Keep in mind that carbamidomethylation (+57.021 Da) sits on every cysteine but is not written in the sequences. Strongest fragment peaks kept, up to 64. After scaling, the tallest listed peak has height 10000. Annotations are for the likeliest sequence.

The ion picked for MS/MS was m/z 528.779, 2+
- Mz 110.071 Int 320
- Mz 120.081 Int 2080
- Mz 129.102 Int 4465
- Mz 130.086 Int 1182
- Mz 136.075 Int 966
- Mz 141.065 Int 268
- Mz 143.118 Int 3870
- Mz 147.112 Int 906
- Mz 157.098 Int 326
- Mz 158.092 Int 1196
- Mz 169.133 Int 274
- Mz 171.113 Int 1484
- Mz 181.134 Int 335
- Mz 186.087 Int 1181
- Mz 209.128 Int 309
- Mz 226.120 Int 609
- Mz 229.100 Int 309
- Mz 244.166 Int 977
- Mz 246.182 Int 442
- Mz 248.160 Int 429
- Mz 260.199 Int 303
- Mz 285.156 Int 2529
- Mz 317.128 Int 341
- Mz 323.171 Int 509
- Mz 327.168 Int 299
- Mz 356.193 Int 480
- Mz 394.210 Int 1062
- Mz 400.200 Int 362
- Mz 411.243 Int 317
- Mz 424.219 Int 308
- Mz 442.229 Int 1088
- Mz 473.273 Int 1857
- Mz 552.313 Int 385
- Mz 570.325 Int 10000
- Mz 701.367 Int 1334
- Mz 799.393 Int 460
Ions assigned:
129.102,y1-H2O
130.086,y1-NH3
143.118,a2
147.112,y1
158.092,internal NA-CO
171.113,b2
186.087,internal NA
226.120,internal PQ
229.100,internal MP
248.160,y2
285.156,b3
317.128,internal NAM
323.171,internal PPQ
327.168,internal PQT
356.193,b4
424.219,internal PPQT
473.273,y4
552.313,y5-H2O
570.325,y5
701.367,y6
Proposed sequence: GINAMPPQTK
Match probability: 0.99
Modifications: none | Bond coverage: 7 of 9 | Order not shown by the fragments: G1-I2, P7-Q8

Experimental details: Organism(s): Solanum lycopersicum. Sample conditions: strain: Micro-Tom; material: stamens from 10 mm floral buds. The protease here was trypsin. Acquired on Q Exactive.